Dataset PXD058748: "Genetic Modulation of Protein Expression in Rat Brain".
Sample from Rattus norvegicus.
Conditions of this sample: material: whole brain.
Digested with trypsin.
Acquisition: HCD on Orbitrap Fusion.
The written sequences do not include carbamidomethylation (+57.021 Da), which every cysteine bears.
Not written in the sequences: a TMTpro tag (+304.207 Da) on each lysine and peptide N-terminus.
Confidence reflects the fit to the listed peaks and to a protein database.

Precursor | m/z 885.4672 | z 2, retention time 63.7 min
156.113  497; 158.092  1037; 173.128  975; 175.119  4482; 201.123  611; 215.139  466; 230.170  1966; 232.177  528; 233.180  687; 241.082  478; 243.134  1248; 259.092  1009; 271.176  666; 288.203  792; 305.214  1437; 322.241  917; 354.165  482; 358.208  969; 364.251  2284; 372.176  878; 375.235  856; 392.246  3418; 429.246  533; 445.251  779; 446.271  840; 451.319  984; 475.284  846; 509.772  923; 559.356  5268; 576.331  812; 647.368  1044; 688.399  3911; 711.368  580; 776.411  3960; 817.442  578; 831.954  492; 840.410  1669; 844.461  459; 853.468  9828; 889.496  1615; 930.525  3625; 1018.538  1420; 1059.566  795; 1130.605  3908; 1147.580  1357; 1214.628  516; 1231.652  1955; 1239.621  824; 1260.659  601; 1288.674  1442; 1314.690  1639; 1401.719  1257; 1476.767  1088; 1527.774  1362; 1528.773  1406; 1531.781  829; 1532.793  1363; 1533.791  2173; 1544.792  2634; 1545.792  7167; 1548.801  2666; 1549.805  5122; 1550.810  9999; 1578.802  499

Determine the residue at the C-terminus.
R, arginine.

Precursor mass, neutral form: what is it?
A neutral mass of 1768.920 Da follows from (m/z − 1.00728) × 2.

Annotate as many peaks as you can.
y1-NH3 at 158.092, y1 at 175.119, y2-NH3 at 271.176, y2 at 288.203, tag ion at 305.214, internal-ELE-H2O at 354.165, y3-NH3 at 358.208, a1 at 364.251, internal-ELE at 372.176, y3 at 375.235, b1 at 392.246, y4-NH3 at 429.246, y4 at 446.271, b2-CH4SO at 475.284, y5 at 559.356, b3-CH4SO at 576.331, b4-CH4SO at 647.368, y6 at 688.399, b4 at 711.368, b5-CH4SO at 776.411, y7 at 817.442, b5 at 840.410, parent-CH4SO++ at 853.468, b6-CH4SO at 889.496, y8 at 930.525, b7-CH4SO at 1018.538, y9 at 1059.566, y10 at 1130.605, b8-CH4SO at 1147.580, y11-NH3 at 1214.628, y11 at 1231.652, b9-CH4SO at 1260.659, y12-CH4SO at 1314.690

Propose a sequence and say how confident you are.
SM[Oxidation]TAELEELASIR
Posterior probability: 99%
Close rivals: n/a

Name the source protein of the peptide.
SH3 and multiple ankyrin repeat domains protein 3 (Shank3, Q9JLU4), residues 694 to 706 (not unique: other genes encoding it, 1).